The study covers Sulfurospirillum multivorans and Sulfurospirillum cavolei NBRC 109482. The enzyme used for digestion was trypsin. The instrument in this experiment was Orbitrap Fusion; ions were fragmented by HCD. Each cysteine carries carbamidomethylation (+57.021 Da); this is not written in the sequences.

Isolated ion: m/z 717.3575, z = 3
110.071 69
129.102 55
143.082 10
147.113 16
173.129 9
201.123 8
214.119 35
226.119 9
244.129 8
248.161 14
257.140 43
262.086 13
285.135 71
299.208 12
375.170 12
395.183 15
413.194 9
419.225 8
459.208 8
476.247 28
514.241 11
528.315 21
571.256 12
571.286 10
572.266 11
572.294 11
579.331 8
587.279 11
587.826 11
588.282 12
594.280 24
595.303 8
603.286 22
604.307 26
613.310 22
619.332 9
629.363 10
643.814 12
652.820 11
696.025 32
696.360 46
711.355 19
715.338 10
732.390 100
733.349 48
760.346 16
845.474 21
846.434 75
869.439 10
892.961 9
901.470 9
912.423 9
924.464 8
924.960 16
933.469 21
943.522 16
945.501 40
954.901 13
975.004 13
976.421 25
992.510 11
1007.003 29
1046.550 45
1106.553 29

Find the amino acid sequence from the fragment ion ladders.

For the precursor at m/z 717.3575 in charge state 3+, the neutral mass is 2149.051 Da.

y-ion ladder, read starting at the C-terminus, from H2O plus a proton (19.018):
y1 147.113: +128.095 = K
y2 248.161: +101.048 = T
y4 419.225: +171.064 = a gap consistent with G + N
y5 476.247: +57.022 = G
y6 604.307: +128.060 = Q
y7 733.349: +129.042 = E
y8 846.434: +113.085 = L/I
y9 945.501: +99.067 = V
y10 1046.550: +101.049 = T
How far from the last y ion to MH+? 1103.51 = unidentified residues

Take a proton (1.007) as the start and read the b series from the N-terminus:
b2 285.135: +284.128 = a gap consistent with F + H
b3 413.194: +128.059 = Q
b4 514.241: +101.047 = T
b5 613.310: +99.069 = V
b6 760.346: +147.036 = M(+15.99)
b8 976.421: +216.075 = a gap consistent with D + T, or E + S

Across the two ladders, b 976.421 to the complement of y 1046.550: 128.09 = K

Partial sequence: <gap 284.128>QTVM[Oxidation]<gap 216.075>KTVLEQG<gap 171.064>TK. L stands for leucine or isoleucine, which have the same mass.

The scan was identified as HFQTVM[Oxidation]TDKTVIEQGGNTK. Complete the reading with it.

- HF: calculated 284.127, observed 284.128
- TD: calculated 216.075, observed 216.075
- GN: calculated 171.064, observed 171.064
The peptide's calculated mass is 2149.047 Da.

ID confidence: 99%
Annotation:
110.071: H immonium
129.102: y1-H2O
147.113: y1
173.129: int(TV-CO)
201.123: int(TV)
244.129: int(DK)
248.161: y2
257.140: a2
285.135: b2
395.183: b3-H2O
413.194: b3
419.225: y4
476.247: y5
514.241: b4
587.279: y6-NH3
587.826: y11++
594.280: b10-H2O++
595.303: b5-H2O
603.286: b10++
604.307: y6
613.310: b5
643.814: b11-H2O++
652.820: b11++
696.025: precursor-CH4SO+++
696.360: precursor-CH4SO+++ isotope
711.355: precursor-H2O+++
715.338: y7-H2O
733.349: y7
760.346: b6
846.434: y8
869.439: y16++
901.470: y17-CH4SO++
912.423: b8-CH4SO
924.464: y17-H2O++
924.960: y17-NH3++
933.469: y17++
945.501: y9
975.004: y18-CH4SO++
976.421: b8
1007.003: y18++
1046.550: y10